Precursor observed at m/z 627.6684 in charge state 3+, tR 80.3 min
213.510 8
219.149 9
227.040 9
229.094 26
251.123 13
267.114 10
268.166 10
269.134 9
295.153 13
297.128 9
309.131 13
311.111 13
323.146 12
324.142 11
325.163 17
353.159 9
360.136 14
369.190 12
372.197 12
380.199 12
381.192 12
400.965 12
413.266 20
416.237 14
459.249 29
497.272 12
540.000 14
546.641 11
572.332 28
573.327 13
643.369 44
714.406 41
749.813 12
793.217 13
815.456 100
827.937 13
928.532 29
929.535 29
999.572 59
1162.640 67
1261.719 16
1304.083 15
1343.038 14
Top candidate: INGGMFVYALTAAIFHR (0.99)
Calculated monoisotopic mass: 1879.9767 Da
Mass error: +3.5 ppm
Precursor neutral mass: 1879.983 Da
Residues whose order the peaks leave open: I1-F6, F15-R17
Fragment annotation: 229.094 int(NGG), 295.153 y2-NH3, 360.136 int(NGGM), 459.249 y3, 572.332 y4, 643.369 y5, 714.406 y6, 815.456 y7, 928.532 y8, 929.535 y8 M+1, 999.572 y9, 1162.640 y10, 1261.719 y11

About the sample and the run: The sample was sourced from Galleria mellonella. Experimental condition: material: saliva; time: larva; medium: beeswax. Enzyme: trypsin. MS used: Q Exactive HF.